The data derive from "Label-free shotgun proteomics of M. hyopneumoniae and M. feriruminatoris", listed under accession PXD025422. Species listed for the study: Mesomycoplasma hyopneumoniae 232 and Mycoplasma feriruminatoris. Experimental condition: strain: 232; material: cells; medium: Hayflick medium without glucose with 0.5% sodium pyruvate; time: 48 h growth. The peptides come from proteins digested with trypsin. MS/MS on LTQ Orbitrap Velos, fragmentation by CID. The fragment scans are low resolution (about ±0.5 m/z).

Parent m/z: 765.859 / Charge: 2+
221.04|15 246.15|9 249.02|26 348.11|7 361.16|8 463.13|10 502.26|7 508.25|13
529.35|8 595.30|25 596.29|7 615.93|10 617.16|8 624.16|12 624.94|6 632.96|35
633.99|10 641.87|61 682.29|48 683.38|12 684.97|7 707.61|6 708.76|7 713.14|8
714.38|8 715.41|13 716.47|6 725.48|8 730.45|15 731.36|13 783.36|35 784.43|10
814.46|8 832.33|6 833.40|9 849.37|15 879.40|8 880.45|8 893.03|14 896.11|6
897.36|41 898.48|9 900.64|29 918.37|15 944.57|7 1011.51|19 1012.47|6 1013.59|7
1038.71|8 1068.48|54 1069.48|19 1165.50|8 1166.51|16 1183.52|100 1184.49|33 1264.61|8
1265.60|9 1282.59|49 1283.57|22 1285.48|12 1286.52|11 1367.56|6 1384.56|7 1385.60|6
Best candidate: TFVDGNNTSSFDVK
Probability correct: 0.99
Alternatives: nothing close
Cleavages seen: 13 of 13
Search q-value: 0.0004
Protein's organism: Mesomycoplasma hyopneumoniae
Precursor neutral mass: 1529.703 Da
Stretches of unproven order: none
Fragment assignments:
1183.52,y11
641.87,y12²⁺
1068.48,y10
1282.59,y12
682.29,y6
897.36,y8
783.36,y7
632.96,y12-H2O²⁺
1184.49,y11 isotope
249.02,b2
595.30,y5
1283.57,y12 isotope
1069.48,y10 isotope
1011.51,y9
1166.51,y11-NH3
918.37,b9-H2O
849.37,b8
221.04,a2
715.41,y13²⁺
508.25,y4
683.38,y6 isotope
1285.48,b12
1286.52,b12 isotope
784.43,y7 isotope
463.13,b4
898.48,y8 isotope
246.15,y2
1265.60,y12-NH3
1264.61,y12-H2O
361.16,y3
879.40,y8-H2O
1165.50,y11-H2O
1384.56,b13
596.29,y5 isotope
502.26,b5-H2O
348.11,b3
832.33,b8-NH3
1385.60,b13 isotope
1367.56,b13-NH3
1012.47,y9 isotope